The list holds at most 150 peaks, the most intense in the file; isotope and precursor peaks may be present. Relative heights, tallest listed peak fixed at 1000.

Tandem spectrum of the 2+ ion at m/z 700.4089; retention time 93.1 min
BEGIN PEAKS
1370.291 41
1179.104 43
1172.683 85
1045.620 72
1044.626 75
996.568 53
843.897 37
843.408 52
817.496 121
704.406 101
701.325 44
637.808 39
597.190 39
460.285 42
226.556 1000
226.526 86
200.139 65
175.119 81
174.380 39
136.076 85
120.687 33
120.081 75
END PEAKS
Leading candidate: NLQNLLMLTAIR
Confidence in the match: 99%
Modified residues: none | Theoretical neutral mass: 1398.8017 Da | Mass error: +1.1 ppm | Bond coverage: 6 of 11 | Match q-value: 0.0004 | Source protein: Clathrin heavy chain (FOMPIDRAFT_98027, S8FRR9) | Protein positions: 1029-1040 | Observed mass: 1398.803 Da | Residues the ladder does not order: N1-L2, N4-L5, M7-L8, T9-I11
Matched peaks: 175.12 = y1, 200.14 = a2, 460.29 = y4, 704.41 = y6, 817.50 = y7, 1044.63 = y9, 1172.68 = y10

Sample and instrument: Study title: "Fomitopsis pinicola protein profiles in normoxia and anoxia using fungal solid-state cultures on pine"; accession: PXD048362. The analysed material came from Fomitopsis pinicola. The digesting enzyme was trypsin. Measurements were performed with Orbitrap Exploris 480 as the instrument.